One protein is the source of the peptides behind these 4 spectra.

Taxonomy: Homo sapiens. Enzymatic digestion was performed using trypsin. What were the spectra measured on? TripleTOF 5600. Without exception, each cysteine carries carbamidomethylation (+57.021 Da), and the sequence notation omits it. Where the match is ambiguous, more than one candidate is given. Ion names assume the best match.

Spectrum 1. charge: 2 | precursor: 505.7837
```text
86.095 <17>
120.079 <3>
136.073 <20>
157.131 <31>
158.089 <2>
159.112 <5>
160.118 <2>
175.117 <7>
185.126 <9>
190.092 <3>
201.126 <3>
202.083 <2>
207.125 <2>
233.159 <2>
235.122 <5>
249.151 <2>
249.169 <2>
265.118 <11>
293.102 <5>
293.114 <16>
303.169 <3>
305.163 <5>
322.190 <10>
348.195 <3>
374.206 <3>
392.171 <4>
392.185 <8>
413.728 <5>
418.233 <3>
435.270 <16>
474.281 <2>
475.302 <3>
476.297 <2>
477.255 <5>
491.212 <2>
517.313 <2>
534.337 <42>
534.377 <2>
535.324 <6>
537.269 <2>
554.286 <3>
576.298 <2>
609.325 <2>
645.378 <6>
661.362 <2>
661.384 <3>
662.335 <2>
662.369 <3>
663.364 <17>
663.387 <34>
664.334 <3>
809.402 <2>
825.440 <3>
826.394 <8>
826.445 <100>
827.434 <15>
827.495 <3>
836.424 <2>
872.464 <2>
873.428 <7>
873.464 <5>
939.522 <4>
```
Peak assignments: y1 175.117; y2 322.190; y3 435.270; y4 534.337; y5 663.387; y6 826.445; y6²⁺ 413.728; y7 939.522; b2 185.126; b3 348.195; b5 576.298; y1-NH3 158.089; y2-NH3 305.163; y4-NH3 517.313; y5-H2O 645.378; a2 157.131; int YE-CO 265.118; int YE 293.114; L/I immonium 86.095; F immonium 120.079; Y immonium 136.073
Candidate: AIYEVLFR (prob. 0.99)

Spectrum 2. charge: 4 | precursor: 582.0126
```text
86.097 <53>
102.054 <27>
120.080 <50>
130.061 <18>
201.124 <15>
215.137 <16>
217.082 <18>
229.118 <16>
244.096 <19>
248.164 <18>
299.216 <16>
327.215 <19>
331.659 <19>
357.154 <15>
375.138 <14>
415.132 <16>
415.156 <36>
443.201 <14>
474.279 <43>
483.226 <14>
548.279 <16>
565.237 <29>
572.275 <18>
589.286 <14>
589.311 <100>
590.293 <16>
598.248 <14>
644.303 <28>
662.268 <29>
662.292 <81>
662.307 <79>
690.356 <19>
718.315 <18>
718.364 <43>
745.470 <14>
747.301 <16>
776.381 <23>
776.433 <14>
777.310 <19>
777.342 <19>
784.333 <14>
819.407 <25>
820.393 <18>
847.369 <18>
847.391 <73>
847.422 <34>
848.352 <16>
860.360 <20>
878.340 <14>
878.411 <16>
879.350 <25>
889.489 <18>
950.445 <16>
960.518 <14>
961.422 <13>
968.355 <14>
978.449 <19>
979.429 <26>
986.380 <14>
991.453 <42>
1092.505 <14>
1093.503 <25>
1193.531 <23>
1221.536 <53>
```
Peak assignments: y2 248.164; y5 565.237; y6 662.292; y6²⁺ 331.659; y9 991.453; b3 327.215; b4 474.279; b5 589.311; b6 718.364; b7 847.391; b8 978.449; b10 1221.536; y8-H2O 860.360; b5-NH3 572.275; b8-NH3 961.422; a3 299.216; a6 690.356; a7 819.407; a8 950.445; a10 1193.531; int TD 217.082; L/I immonium 86.097; E immonium 102.054; F immonium 120.080
Candidate: RGLFDEEMNEILTDPSDDTK (prob. 0.99)

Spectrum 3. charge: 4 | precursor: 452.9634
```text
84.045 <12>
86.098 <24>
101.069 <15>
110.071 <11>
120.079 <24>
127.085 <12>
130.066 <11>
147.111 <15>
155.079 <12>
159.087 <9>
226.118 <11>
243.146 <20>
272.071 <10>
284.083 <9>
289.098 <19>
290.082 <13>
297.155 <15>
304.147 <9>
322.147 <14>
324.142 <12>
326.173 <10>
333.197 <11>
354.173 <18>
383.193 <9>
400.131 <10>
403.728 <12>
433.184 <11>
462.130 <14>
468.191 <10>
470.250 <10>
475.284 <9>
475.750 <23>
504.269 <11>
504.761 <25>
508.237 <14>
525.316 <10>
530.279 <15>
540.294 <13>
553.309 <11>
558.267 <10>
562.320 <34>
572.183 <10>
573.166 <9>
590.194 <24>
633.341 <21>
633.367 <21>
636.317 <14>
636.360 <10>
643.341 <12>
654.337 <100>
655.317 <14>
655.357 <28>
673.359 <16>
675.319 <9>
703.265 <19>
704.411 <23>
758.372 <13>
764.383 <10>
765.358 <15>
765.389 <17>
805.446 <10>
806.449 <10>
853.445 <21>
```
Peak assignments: y1 147.111; y2 333.197; y3 470.250; y5 654.337; y7 853.445; y8²⁺ 475.750; b4 462.130; b5 590.194; b6 703.265; y5-H2O 636.317; y6-H2O 764.383; y6-NH3 765.358; y6-NH3²⁺ 383.193; b3-H2O 284.083; b5-H2O 572.183; b5-NH3 573.166; int GPA 226.118; int PAQ 297.155; E-H2O immonium 84.045; L/I immonium 86.098; H immonium 110.071
Candidate: GDECQLVGPAQPSHWK (prob. 0.99)

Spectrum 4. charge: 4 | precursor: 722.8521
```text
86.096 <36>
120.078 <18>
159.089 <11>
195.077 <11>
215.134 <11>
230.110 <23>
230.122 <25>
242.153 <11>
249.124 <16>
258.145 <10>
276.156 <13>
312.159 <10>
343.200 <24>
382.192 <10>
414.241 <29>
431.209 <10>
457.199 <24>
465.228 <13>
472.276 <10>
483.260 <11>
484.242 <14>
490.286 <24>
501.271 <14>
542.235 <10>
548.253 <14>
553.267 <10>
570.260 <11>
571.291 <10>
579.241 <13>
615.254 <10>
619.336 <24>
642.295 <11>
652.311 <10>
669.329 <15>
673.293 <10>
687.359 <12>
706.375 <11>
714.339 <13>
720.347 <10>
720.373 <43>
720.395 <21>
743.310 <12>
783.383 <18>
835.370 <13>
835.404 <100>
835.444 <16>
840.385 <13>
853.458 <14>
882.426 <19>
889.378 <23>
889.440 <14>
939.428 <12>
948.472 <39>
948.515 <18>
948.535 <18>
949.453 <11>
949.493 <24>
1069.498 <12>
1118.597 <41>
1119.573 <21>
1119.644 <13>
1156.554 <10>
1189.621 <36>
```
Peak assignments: y2 276.156; y4 490.286; y5 619.336; y6 720.373; y7 835.404; y8 948.472; y10 1118.597; y11 1189.621; b2 230.110; b3 343.200; b4 414.241; b5 501.271; b6 687.359; y2-H2O 258.145; y4-H2O 472.276; b5-H2O 483.260; b5-NH3 484.242; b6-H2O 669.329; b10-H2O 1069.498; int QL 242.153; L/I immonium 86.096; W immonium 159.089
Candidate: TQLASWSDPTEETGPVAGILDTETLEK (prob. 0.99)

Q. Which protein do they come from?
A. Plectin (PLEC, Q15149).